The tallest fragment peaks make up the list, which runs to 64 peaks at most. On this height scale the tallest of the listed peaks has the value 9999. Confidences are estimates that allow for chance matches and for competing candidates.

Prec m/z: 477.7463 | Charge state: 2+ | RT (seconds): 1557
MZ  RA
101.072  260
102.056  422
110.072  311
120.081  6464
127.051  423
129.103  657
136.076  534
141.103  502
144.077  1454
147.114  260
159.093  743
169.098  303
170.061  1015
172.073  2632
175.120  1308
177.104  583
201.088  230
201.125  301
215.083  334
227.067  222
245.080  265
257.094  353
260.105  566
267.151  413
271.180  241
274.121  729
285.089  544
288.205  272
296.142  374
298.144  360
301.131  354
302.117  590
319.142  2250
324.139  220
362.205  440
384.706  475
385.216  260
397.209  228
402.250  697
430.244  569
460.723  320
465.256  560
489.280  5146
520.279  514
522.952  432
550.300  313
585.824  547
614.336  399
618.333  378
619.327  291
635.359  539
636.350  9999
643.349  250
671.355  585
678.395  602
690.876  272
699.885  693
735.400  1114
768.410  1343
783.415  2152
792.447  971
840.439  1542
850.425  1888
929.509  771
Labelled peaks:
y1 +R 175.120
y2 +L 288.205
y3 +N 402.250
y4 +S 489.280
y5 +F 636.350
y6 +F 783.415
y7 +G 840.439
b2 +NG 172.073
b3 +F 319.142
y2-NH3 271.180
y5-H2O 618.333
y5-NH3 619.327
b3-H2O 301.131
b3-NH3 302.117
a2 144.077
immonium F 120.081
Proposed peptide: NGFFSNLR
Conf.: 0.99
Alternative assignments: none
Molecular formula: C43H63N13O12
Monoisotopic mass: 953.4719 Da
Error: +6.4 ppm
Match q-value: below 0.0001
Protein's organism: Acididesulfobacillus acetoxydans
Neutral mass: 953.478 Da
Stretches of unproven order: none

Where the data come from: The sample is from Acididesulfobacillus acetoxydans. The sample: strain: DSM 29876; material: cells; medium: anoxic basal medium with glycerol and yeast extract; time: mid-exponential phase; treatment: nitrate as electron acceptor (20 mM nitrate). Proteolytic enzyme: trypsin. The peptide ions were fragmented by HCD; the mass spectrometer was Orbitrap Exploris 480.